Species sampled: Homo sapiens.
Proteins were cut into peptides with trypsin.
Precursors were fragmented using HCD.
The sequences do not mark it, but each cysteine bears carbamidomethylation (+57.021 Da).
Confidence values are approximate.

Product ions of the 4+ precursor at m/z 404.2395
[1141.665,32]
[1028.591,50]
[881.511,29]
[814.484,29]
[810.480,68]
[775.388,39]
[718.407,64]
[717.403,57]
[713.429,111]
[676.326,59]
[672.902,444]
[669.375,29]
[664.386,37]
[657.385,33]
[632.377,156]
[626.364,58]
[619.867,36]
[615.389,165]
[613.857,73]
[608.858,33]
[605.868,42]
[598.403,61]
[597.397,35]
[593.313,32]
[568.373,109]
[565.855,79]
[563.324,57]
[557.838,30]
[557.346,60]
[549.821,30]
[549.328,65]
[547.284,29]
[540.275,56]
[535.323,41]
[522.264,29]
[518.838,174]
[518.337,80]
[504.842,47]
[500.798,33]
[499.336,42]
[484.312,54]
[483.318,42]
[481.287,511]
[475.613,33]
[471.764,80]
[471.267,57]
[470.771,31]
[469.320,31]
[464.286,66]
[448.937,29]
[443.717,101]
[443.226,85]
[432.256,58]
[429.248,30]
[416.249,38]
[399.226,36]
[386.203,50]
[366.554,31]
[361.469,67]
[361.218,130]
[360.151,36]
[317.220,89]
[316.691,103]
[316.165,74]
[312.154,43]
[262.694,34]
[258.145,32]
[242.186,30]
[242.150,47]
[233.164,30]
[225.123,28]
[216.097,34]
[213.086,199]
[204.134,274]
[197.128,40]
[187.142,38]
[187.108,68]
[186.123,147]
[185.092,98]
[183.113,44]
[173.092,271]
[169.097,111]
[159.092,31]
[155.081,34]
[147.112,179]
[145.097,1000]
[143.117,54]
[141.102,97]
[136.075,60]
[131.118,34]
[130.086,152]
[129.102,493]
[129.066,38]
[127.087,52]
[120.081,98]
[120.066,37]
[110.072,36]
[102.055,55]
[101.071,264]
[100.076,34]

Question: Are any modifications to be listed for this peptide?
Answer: No modifications to list.

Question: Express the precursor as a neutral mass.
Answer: 1612.929 Da. Working: subtract the proton mass 1.00728 from the m/z, then multiply by 4.

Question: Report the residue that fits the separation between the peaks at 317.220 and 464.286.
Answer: The residue mass of phenylalanine (F) is 147.068, which matches the gap of 147.066.

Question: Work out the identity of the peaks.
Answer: 120.081 (F immonium); 129.102 (y(1)-H2O); 130.086 (y(1)-NH3); 141.102 (internal-AP-CO); 145.097 (a(2)); 147.112 (y(1)); 155.081 (b(2)-H2O); 169.097 (internal-AP); 173.092 (b(2)); 185.092 (internal-PD-CO); 186.123 (y(2)-H2O); 187.108 (y(2)-NH3); 204.134 (y(2)); 213.086 (internal-PD); 242.150 (a(3)); 312.154 (internal-PDV); 316.165 (internal-PAF); 316.691 (y(6)++); 317.220 (y(3)); 361.218 (y(13)++++); 361.469 (y(13)++++ M+1); 429.248 (internal-PAFI); 448.937 (y(12)+++); 464.286 (y(4)); 481.287 (y(13)+++); 499.336 (internal-LRTK); 500.798 (y(9)-NH3++); 535.323 (y(5)); 557.346 (y(10)-NH3++); 565.855 (y(10)++); 615.389 (y(11)++); 632.377 (y(6)); 664.386 (y(12)-NH3++); 672.902 (y(12)++)

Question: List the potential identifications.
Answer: TAPDVLRTKPAFIGK
Certainty: 0.99
Not ruled out: none close